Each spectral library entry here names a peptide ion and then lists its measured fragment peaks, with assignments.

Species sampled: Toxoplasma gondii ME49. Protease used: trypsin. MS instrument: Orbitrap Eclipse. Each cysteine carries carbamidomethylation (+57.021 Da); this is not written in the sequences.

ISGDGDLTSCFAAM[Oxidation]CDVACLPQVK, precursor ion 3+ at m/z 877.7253
Mz 110.071 Int 4
Mz 120.081 Int 27 <imm. F>
Mz 129.102 Int 8 <y1-H2O>
Mz 130.086 Int 5 <y1-NH3>
Mz 133.043 Int 10 <imm. C(cam)>
Mz 136.076 Int 8
Mz 138.055 Int 10
Mz 147.112 Int 7 <y1>
Mz 175.119 Int 8
Mz 183.150 Int 7 <internal-LP-CO>
Mz 185.128 Int 5
Mz 198.123 Int 5 <internal-PQ-CO>
Mz 201.124 Int 10 <b2>
Mz 202.053 Int 6
Mz 211.143 Int 5 <internal-LP>
Mz 219.080 Int 6 <internal-AM[Oxidation]>
Mz 226.119 Int 31 <internal-PQ>
Mz 246.181 Int 10 <y2>
Mz 248.069 Int 5 <internal-SC>
Mz 274.123 Int 6 <internal-CL>
Mz 276.065 Int 12 <internal-CD>
Mz 308.073 Int 9 <internal-M[Oxidation]C>
Mz 325.187 Int 18 <internal-PQV>
Mz 345.159 Int 6 <internal-ACL>
Mz 357.213 Int 7 <y3-NH3>
Mz 375.138 Int 5
Mz 414.129 Int 6
Mz 423.103 Int 10 <internal-M[Oxidation]CD>
Mz 432.136 Int 7
Mz 466.177 Int 6 <internal-SCFA>
Mz 471.294 Int 100 <y4>
Mz 494.136 Int 7 <internal-AM[Oxidation]CD>
Mz 522.165 Int 5
Mz 527.207 Int 8 <b6-H2O>
Mz 537.215 Int 5
Mz 545.225 Int 13 <b6>
Mz 584.379 Int 19 <y5>
Mz 590.303 Int 11
Mz 610.247 Int 6
Mz 646.264 Int 5
Mz 689.374 Int 9
Mz 725.435 Int 18
Mz 729.335 Int 7
Mz 741.346 Int 7 <b8-H2O>
Mz 744.410 Int 25 <y6>
Mz 810.361 Int 6
Mz 815.449 Int 51 <y7>
Mz 868.941 Int 6
Mz 911.513 Int 16
Mz 914.509 Int 18 <y8>
Mz 988.397 Int 9 <b10-H2O>
Mz 1006.413 Int 11 <b10>
Mz 1027.499 Int 6
Mz 1029.538 Int 22 <y9>
Mz 1066.507 Int 6
Mz 1096.192 Int 6
Mz 1153.537 Int 13
Mz 1189.571 Int 31 <y10>
Mz 1190.557 Int 13
Mz 1240.602 Int 21
Mz 1295.572 Int 8 <b13>
Mz 1336.619 Int 9 <y11>
Mz 1339.679 Int 9
Mz 1431.756 Int 7
Estimated confidence: 0.99

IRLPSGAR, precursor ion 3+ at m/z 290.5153
Mz 84.081 Int 14
Mz 86.096 Int 55 <imm. L/I>
Mz 101.071 Int 4 <internal-GA-CO>
Mz 110.071 Int 2
Mz 112.087 Int 11 <imm. R-NH3>
Mz 113.071 Int 3
Mz 114.066 Int 4
Mz 115.087 Int 11
Mz 116.071 Int 10
Mz 120.081 Int 61
Mz 129.066 Int 3 <internal-GA>
Mz 129.102 Int 14
Mz 130.086 Int 10
Mz 130.097 Int 2
Mz 138.066 Int 3
Mz 142.123 Int 2
Mz 145.061 Int 5 <internal-SG>
Mz 147.113 Int 16
Mz 157.108 Int 4 <y1-H2O>
Mz 158.092 Int 26 <y1-NH3>
Mz 170.060 Int 2
Mz 175.119 Int 38 <y1>
Mz 183.149 Int 4 <internal-LP-CO>
Mz 185.103 Int 10
Mz 186.124 Int 3
Mz 187.107 Int 2
Mz 187.144 Int 4
Mz 191.118 Int 15
Mz 211.144 Int 8 <internal-LP>
Mz 215.139 Int 2
Mz 216.098 Int 2 <internal-SGA>
Mz 225.171 Int 8
Mz 226.671 Int 2
Mz 229.130 Int 7 <y2-NH3>
Mz 230.150 Int 5
Mz 233.165 Int 5
Mz 236.139 Int 2
Mz 242.197 Int 2 <a2>
Mz 246.156 Int 8 <y2>
Mz 248.160 Int 18
Mz 253.166 Int 100 <b2-NH3>
Mz 261.159 Int 2
Mz 268.140 Int 6
Mz 270.192 Int 71 <b2>
Mz 286.151 Int 6 <y3-NH3>
Mz 298.187 Int 10
Mz 303.177 Int 24 <y3>
Mz 355.171 Int 2
Mz 355.281 Int 22 <a3>
Mz 361.201 Int 3
Mz 361.245 Int 6
Mz 369.722 Int 5 <y7-H2O++>
Mz 372.198 Int 5 <y4-H2O>
Mz 373.183 Int 4 <y4-NH3>
Mz 378.727 Int 5 <y7++>
Mz 383.276 Int 26 <b3>
Mz 390.209 Int 34 <y4>
Mz 395.239 Int 2
Mz 400.193 Int 7
Mz 408.271 Int 3
Mz 436.265 Int 2
Mz 469.251 Int 5 <y5-H2O>
Mz 487.262 Int 6 <y5>
Mz 554.339 Int 2
Estimated confidence: 0.99